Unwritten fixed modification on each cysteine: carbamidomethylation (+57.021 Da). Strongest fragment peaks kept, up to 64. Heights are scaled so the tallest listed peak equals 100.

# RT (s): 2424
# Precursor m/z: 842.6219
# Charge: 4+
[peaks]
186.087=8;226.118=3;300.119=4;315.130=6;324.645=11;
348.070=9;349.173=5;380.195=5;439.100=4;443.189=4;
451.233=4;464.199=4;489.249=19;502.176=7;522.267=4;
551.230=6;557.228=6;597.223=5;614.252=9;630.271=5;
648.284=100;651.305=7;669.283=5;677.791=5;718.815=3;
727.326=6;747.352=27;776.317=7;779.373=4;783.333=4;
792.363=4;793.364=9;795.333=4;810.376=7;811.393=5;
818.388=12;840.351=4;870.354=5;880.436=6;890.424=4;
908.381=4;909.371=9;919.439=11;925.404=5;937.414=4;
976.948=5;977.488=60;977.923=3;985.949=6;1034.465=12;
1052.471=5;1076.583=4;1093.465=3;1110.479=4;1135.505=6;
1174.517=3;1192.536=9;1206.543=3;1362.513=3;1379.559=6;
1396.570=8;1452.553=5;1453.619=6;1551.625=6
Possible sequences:
#1 NAEQNGPVDGQGDNPGPQAAEQGTDTAVPSDSDK picked at isotope +1 (strong, 90%)
Modifications: none
Elemental formula: C134H208N42O60
Monoisotopic mass: 3365.4516 Da
Share of listed intensity explained: 62%
Protein's organism: Homo sapiens
Residues whose order the peaks leave open: N1-A2, P7-V8, G10-Q11, G12-N14, G16-Q22, S32-K34
Peaks accounted for:
ion	m/z
y3	349.173
y4	464.199
y5	551.230
y6	648.284
y6^2	324.645
y7	747.352
y8	818.388
y9	919.439
y10	1034.465
y11	1135.505
y12	1192.536
y19^2	937.414
y20^2	985.949
b2	186.087
b3	315.130
b4	443.189
b5	557.228
b6	614.252
b8	810.376
b9	925.404
b11	1110.479
b14	1396.570
y6-H2O	630.271
y12-H2O	1174.517
y20-H2O^2	976.948
b6-NH3	597.223
b8-H2O	792.363
b9-NH3	908.381
b11-NH3	1093.465
b14-NH3	1379.559
int(PQ)	226.118
int(PSD)	300.119
int(PGPQ)	380.195
int(PGPQA)	451.233
int(PSDSD)	502.176
int(PGPQAA)	522.267
b8-H2O isotope	793.364

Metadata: organism=Homo sapiens. Conditions of this sample: material: colorectal cancer cell line; extract: HAMMOC phosphopeptide enrichment (TiO2); strain: Caco-2. Peptides were produced with trypsin as the protease. How were the ions fragmented? By HCD.